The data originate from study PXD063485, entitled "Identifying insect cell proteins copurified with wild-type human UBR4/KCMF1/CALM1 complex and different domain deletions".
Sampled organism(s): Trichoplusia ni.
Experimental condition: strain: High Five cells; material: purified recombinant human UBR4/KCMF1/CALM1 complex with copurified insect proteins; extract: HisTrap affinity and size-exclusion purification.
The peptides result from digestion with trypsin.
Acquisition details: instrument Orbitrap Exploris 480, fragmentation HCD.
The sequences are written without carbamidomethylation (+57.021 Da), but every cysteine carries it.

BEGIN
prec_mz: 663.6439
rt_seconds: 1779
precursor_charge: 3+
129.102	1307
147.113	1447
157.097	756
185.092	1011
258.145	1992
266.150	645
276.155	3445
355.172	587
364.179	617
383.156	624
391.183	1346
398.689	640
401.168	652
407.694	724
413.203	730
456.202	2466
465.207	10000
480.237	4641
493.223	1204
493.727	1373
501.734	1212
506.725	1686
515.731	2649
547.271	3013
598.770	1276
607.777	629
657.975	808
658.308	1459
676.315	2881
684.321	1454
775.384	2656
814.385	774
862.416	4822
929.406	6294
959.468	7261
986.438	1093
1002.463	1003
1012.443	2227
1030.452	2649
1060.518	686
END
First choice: HSRATSSSDTPSVEGVDEK - very strong, 99%
Modifications: none
Formula: C79H129N25O35
Theoretical neutral mass: 1987.9083 Da
Explained intensity: 90%
Bond coverage: 11 of 18
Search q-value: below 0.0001
Precursor neutral mass: 1987.910 Da
Residues whose order the peaks leave open: H1-S7, G15-V16
Matched peaks: 147.113 = y1, 276.155 = y2, 391.183 = y3, 547.271 = y5, 676.315 = y6, 775.384 = y7, 862.416 = y8, 959.468 = y9, 480.237 = y9^2, 1060.518 = y10, 364.179 = b7^2, 814.385 = b8, 407.694 = b8^2, 929.406 = b9, 465.207 = b9^2, 1030.452 = b10, 515.731 = b10^2, 607.777 = b12^2, 129.102 = y1-H2O, 258.145 = y2-H2O, 658.308 = y6-H2O, 355.172 = b7-H2O^2, 398.689 = b8-H2O^2, 456.202 = b9-H2O^2, 1012.443 = b10-H2O, 506.725 = b10-H2O^2, 598.770 = b12-H2O^2, 1002.463 = a10, 157.097 = internal GV, 185.092 = internal PS, 401.168 = internal SDTP, 413.203 = internal PSVE